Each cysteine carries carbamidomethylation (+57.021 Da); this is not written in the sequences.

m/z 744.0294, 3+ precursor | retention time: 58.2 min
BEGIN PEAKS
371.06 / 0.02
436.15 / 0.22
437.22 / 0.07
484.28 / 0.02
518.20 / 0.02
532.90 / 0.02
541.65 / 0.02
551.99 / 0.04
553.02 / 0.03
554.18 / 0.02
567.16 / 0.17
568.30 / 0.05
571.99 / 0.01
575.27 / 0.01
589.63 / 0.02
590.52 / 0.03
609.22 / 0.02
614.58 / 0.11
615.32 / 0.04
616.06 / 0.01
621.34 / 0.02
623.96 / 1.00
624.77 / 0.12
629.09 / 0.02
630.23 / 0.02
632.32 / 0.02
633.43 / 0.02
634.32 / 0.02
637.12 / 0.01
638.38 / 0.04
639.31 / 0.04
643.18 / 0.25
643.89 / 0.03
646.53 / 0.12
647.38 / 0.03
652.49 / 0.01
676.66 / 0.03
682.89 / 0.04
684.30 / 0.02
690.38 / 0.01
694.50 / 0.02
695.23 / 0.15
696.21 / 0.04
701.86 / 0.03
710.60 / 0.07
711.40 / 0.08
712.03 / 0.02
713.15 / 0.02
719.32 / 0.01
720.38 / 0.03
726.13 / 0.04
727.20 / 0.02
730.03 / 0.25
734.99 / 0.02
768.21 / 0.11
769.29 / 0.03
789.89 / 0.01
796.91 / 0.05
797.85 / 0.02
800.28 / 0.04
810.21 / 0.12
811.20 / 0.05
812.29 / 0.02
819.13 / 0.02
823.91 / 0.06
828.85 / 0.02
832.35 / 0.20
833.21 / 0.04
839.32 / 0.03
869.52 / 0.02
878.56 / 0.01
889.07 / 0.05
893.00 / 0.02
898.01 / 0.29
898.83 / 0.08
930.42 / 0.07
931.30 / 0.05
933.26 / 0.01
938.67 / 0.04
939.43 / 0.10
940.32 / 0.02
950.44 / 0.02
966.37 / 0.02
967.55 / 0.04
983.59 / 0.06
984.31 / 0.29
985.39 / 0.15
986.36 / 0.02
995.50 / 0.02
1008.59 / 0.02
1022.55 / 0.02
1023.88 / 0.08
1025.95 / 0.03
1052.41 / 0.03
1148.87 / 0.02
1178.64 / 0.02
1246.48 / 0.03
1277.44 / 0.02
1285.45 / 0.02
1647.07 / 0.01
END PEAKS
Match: SPWSNK(+6)YDPPLEDGAMPSAR(+6) (99%)
Modifications: a heavy SILAC label on K6 and a heavy SILAC label on R20; Calculated monoisotopic mass: 2229.0563 Da; Precursor mass error: +4.5 ppm; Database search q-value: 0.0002; Taxon: Mus musculus; Observed mass: 2229.066 Da; Residues the ladder does not order: S1-P2, S4-D8, P17-R20
Peak assignments: 436.15 = y4, 567.16 = y5, 695.23 = y7, 810.21 = y8, 939.43 = y9, 1052.41 = y10, 1246.48 = y12, 623.96 = y12^2+, 930.42 = y17^2+, 1023.88 = y18^2+, 371.06 = b3, 984.31 = b8, 589.63 = b10^2+, 646.53 = b11^2+, 768.21 = b13^2+, 796.91 = b14^2+, 832.35 = b15^2+, 898.01 = b16^2+, 966.37 = b8-18, 701.86 = b12-18^2+, 614.58 = y17-18^3+ or y12-18^2+, 437.22 = y4 isotope, 568.30 = y5 isotope, 696.21 = y7 isotope, 811.20 = y8 isotope, 940.32 = y9 isotope, 985.39 = b8 isotope

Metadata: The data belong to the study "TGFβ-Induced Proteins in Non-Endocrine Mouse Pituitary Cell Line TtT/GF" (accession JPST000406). This one is from Mus musculus. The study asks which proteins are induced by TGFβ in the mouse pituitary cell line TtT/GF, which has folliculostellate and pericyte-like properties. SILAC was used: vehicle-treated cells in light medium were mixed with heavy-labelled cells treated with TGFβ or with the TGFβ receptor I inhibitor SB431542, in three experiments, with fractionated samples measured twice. Experimental condition: strain: TtT/GF; material: cultured cells; silac mix: vehicle (light) and SB431542 TGFβ receptor I inhibitor (heavy); fraction: fraction 4. The peptides come from proteins digested with trypsin. Recorded on LTQ Orbitrap. Fragment m/z values are accurate only to about 0.5.